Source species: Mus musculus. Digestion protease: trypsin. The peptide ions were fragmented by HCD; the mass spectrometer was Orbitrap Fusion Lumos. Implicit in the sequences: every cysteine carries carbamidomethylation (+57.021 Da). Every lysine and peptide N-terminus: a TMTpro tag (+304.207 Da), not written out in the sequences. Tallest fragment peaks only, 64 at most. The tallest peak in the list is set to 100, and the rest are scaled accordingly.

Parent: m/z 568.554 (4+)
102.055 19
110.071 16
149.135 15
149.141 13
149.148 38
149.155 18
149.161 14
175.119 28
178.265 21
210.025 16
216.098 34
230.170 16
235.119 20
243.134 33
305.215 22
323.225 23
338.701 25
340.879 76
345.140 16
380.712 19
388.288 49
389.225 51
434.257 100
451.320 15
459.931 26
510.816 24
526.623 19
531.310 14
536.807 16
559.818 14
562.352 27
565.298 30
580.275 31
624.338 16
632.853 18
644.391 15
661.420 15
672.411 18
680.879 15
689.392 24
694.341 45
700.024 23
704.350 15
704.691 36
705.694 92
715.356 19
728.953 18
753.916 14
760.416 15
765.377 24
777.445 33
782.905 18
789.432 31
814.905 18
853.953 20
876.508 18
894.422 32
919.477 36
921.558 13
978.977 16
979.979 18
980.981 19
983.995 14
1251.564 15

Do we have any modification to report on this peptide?
No reportable modification.

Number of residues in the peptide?
Number of residues: 13.

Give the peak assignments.
175.119 y1 +R, 510.816 y5^2+, 340.879 y5^3+, 632.853 y7^2+ +ED, 689.392 y8^2+ +L, 459.931 y8^3+, 753.916 y9^2+ +E, 789.432 y10^2+ +A, 526.623 y10^3+, 853.953 y11^2+ +E, 919.477 y12^2+ +M, 434.257 b1 +E, 565.298 b2 +M, 694.341 b3 +E, 765.377 b4 +A, 894.422 b5 +E, 1251.564 b8 +LED, 559.818 y6-NH3^2+, 624.338 y7-NH3^2+, 680.879 y8-NH3^2+, 102.055 imm(E), 305.215 cleaved tag

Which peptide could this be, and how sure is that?
EMEAELEDERKQR 99%